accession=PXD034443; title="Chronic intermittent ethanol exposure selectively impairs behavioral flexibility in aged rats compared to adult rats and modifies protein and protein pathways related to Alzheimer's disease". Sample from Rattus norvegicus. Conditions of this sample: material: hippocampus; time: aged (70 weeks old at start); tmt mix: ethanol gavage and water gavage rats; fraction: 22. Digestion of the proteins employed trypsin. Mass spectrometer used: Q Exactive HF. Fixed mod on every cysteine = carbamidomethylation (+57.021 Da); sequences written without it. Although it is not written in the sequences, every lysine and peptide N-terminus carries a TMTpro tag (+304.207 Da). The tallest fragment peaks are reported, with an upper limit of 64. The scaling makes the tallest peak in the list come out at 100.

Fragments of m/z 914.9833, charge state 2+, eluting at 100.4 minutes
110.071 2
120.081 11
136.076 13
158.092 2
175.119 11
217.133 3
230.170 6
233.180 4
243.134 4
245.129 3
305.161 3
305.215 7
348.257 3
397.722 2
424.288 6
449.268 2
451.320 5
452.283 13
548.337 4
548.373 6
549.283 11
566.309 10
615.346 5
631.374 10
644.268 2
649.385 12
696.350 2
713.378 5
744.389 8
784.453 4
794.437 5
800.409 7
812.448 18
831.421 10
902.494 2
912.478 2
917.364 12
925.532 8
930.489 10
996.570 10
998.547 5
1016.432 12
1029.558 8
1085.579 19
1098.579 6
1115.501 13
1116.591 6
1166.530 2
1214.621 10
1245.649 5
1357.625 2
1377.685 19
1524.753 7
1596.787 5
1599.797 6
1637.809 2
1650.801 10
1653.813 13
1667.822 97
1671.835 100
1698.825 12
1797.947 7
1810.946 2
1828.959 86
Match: FYESVVSFPFFR - 99%
Calculated mass: 1827.9520 Da
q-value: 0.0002
From protein: Potassium voltage-gated channel subfamily KQT member 3 (Kcnq3, O88944)
Protein positions: 402-413
Protein's organism: Rattus norvegicus
Observed mass: 1827.952 Da
Order taken from the database: P9-F11
Fragment ions: imm(F) at 120.081 | imm(Y) at 136.076 | y1-NH3 at 158.092 | y1 at 175.119 | y2-NH3 at 305.161 | cleaved tag at 305.215 | a1 at 424.288 | b1 at 452.283 | y4-NH3 at 549.283 | y4 at 566.309 | b2 at 615.346 | y5-NH3 at 696.350 | y5 at 713.378 | b3 at 744.389 | y6 at 800.409 | b4 at 831.421 | a5 at 902.494 | b5-H2O at 912.478 | b5 at 930.489 | y8 at 998.547 | b6 at 1029.558 | y9 at 1085.579 | b7-H2O at 1098.579 | b7 at 1116.591 | y10 at 1214.621 | b8-H2O at 1245.649 | y11 at 1377.685 | precursor at 1828.959